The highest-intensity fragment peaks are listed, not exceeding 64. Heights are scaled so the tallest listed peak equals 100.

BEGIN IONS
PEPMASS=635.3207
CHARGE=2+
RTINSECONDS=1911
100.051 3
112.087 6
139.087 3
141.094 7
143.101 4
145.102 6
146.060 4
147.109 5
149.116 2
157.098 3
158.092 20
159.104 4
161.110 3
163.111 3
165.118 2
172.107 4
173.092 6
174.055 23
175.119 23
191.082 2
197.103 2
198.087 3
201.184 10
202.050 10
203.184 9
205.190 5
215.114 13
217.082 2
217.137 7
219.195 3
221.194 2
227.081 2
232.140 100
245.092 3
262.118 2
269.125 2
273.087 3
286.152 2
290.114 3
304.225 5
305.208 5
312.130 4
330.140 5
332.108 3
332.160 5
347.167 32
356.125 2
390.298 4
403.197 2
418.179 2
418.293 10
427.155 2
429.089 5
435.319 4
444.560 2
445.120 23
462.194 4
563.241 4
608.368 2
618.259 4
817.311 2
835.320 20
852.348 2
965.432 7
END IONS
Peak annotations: 175.12 -> y1; 232.14 -> y2; 347.17 -> y3; 462.19 -> y4; 563.24 -> y5; 852.35 -> y7; 418.29 -> b1; 158.09 -> y1-NH3; 215.11 -> y2-NH3; 330.14 -> y3-NH3; 835.32 -> y7-NH3; 390.30 -> a1; 608.37 -> a2; 173.09 -> int. AT; 217.08 -> int. TD; 262.12 -> int. W[Dioxidation]A-CO; 290.11 -> int. W[Dioxidation]A; 332.11 -> int. TDD; 112.09 -> imm R-NH3; 305.21 -> cleaved tag
Shortlist:
1. [iTRAQ8plex]-IW[Dioxidation]ATDDGR, probability 90%
Modified residues: an iTRAQ 8-plex tag on the N-terminus and dioxidation on W2 | Precursor error: -2.8 ppm | Backbone bonds with an ion: 6 of 7 | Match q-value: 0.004 | Neutral mass: 1268.627 Da

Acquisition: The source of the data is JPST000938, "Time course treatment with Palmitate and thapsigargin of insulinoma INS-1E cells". Taxonomy: Rattus rattus. Experimental condition: material: INS-1E insulinoma cells; strain: INS-1E. Digested with trypsin. Fragment spectra were generated by HCD and measured on LTQ Orbitrap Velos.